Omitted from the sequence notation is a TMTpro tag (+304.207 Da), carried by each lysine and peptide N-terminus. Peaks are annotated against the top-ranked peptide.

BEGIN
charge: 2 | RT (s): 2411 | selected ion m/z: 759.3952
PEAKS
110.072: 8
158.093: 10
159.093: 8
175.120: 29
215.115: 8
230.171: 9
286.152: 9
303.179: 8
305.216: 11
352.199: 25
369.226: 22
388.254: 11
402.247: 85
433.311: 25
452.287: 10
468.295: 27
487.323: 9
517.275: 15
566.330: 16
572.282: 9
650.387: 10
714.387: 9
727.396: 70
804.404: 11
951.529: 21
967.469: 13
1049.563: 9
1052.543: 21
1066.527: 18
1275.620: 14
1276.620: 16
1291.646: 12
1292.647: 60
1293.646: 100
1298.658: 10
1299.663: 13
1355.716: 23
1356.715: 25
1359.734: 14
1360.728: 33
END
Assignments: y1+ 175.120, y3+ 303.179, y4+ 402.247, y5+ 517.275, y7+ 804.404, y8+ 967.469, y9+ 1066.527, b3+ 714.387, y1-NH3+ 158.093, y2-NH3+ 215.115, y3-NH3+ 286.152, b2-CH4SO+ 487.323, b3-CH4SO+ 650.387, b6-CH4SO+ 1052.543, precursor-CH4SO++ 727.396, imm. W 159.093, whole tag 305.216
First choice: M[Oxidation]VYWTDVAGR - confident, 99%
Formula: C62[13C]7H105N15[15N]2O19S | Calculated mass: 1516.7669 Da | Bonds covered: 7 of 9 | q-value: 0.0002
Apparently also in the isolation window: FNPVTGEVPPR/2 at m/z 758.93, with y3+ 369.226, y4+ 468.295, b2+ 566.330, y9+ 951.529, b7+ 1049.563

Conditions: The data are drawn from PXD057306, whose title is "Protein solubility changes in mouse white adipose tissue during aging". Taxon: Mus musculus. Conditions of this sample: run type: fraction series; material: white adipose tissue; fraction: basic pH reverse phase fraction 34. For digestion, trypsin was used. The peptide ions were fragmented by HCD; the mass spectrometer was Q Exactive HF.